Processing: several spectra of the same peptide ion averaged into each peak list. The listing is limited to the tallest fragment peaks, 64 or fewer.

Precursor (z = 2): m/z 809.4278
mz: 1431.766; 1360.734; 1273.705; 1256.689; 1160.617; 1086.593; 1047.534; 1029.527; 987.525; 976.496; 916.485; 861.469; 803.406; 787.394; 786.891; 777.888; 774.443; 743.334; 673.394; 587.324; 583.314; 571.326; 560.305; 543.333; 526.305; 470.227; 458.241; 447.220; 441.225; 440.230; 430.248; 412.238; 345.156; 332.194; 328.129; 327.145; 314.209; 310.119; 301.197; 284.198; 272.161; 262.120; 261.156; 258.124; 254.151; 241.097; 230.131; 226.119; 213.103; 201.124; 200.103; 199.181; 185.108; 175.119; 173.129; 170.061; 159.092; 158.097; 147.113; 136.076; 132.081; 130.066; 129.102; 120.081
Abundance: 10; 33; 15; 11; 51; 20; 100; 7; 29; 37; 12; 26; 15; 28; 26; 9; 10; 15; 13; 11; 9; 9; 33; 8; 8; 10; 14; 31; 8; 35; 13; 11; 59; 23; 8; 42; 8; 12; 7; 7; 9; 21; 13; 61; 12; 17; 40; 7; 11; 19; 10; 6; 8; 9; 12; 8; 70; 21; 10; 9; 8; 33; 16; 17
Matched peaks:
- 147.113: y1 +K
- 261.156: y2 +N
- 332.194: y3 +A
- 447.220: y4 +D
- 560.305: y5 +L
- 673.394: y6 +I
- 774.443: y7 +T
- 861.469: y8 +S
- 976.496: y9 +D
- 1047.534: y10 +A
- 1160.617: y11 +I
- 1273.705: y12 +L
- 1360.734: y13 +S
- 1431.766: y14 +A
- 258.124: b2 +WA
- 345.156: b3 +S
- 458.241: b4 +L
- 571.326: b5 +I
- 129.102: y1-18
- 1029.527: y10-18
- 327.145: b3-18
- 440.230: b4-18
- 230.131: a2
- 430.248: a4
- 543.333: a5
- 173.129: SL-28 internal
- 201.124: SL internal
- 254.151: ASL-18 internal
- 272.161: ASL internal
- 314.209: SLI internal
- 159.092: imm. W
Sequence: WASLIADSTILDANK (confidence 0.99)
Chemical formula: C72H116N18O24
Theoretical neutral mass: 1616.8410 Da
Cleavages seen: 14 of 14

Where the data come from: Species sampled: Escherichia coli. How were the ions fragmented? By HCD.